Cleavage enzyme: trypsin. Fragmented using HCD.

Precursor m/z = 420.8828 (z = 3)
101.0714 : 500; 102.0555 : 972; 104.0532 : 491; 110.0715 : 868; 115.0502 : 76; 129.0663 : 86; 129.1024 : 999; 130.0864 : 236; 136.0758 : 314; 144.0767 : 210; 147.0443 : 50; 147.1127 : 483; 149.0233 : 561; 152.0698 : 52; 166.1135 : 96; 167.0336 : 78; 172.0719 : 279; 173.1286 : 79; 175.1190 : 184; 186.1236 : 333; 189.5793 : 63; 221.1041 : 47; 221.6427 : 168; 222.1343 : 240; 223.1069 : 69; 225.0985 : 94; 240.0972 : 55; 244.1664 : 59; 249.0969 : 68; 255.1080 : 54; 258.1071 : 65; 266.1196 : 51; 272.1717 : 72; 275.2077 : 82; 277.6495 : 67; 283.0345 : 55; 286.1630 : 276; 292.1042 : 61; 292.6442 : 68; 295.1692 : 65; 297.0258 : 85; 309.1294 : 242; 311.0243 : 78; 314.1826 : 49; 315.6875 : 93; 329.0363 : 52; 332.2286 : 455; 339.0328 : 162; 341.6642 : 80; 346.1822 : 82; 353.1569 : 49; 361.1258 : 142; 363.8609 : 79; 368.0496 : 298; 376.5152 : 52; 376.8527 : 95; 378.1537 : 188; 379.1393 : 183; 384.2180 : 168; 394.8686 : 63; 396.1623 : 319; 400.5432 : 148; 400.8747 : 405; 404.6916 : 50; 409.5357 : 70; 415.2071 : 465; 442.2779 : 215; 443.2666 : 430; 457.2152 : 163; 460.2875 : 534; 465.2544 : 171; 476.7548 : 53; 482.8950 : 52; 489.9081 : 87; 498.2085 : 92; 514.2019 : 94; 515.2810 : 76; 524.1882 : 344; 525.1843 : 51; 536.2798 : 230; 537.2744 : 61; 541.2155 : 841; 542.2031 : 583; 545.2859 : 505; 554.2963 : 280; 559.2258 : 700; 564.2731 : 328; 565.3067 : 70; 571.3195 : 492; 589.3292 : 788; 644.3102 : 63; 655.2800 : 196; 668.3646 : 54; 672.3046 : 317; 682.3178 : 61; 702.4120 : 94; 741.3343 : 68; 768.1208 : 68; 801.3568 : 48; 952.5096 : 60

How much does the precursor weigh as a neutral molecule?
Neutral mass = 3 × (m/z − 1.00728) = 1259.627 Da.

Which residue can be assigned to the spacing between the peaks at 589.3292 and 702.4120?
The step is 113.0828; leucine or isoleucine (L/I) has residue mass 113.0841 and matches it.

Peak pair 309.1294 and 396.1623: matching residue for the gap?
Difference 87.0329, in line with serine (S) (residue mass 87.0320).

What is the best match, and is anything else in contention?
[Carbamyl]-QHSYIEQGKK [0.99]

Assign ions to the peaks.
* 147.1127 = y1 +K
* 275.2077 = y2 +K
* 332.2286 = y3 +G
* 460.2875 = y4 +Q
* 589.3292 = y5 +E
* 295.1692 = y5++
* 702.4120 = y6 +I
* 952.5096 = y8 +SY
* 476.7548 = y8++
* 545.2859 = y9++ +H
* 363.8609 = y9+++
* 172.0719 = b1 +[Carbamyl]-Q
* 309.1294 = b2 +H
* 396.1623 = b3 +S
* 559.2258 = b4 +Y
* 672.3046 = b5 +I
* 801.3568 = b6 +E
* 129.1024 = y1-H2O
* 130.0864 = y1-NH3
* 442.2779 = y4-H2O
* 443.2666 = y4-NH3
* 222.1343 = y4-NH3++
* 571.3195 = y5-H2O
* 286.1630 = y5-H2O++
* 536.2798 = y9-H2O++
* 292.1042 = b2-NH3
* 378.1537 = b3-H2O
* 379.1393 = b3-NH3
* 189.5793 = b3-H2O++
* 541.2155 = b4-H2O
* 542.2031 = b4-NH3
* 655.2800 = b5-NH3
* 144.0767 = a1
* 644.3102 = a5
* 415.2071 = precursor-NH3+++
* 186.1236 = internal-GK
* 225.0985 = internal-HS
* 240.0972 = internal-EQ-H2O
* 258.1071 = internal-EQ
* 314.1826 = internal-QGK
* 101.0714 = Imm-Q
* 102.0555 = Imm-E
* 110.0715 = Imm-H
* 136.0758 = Imm-Y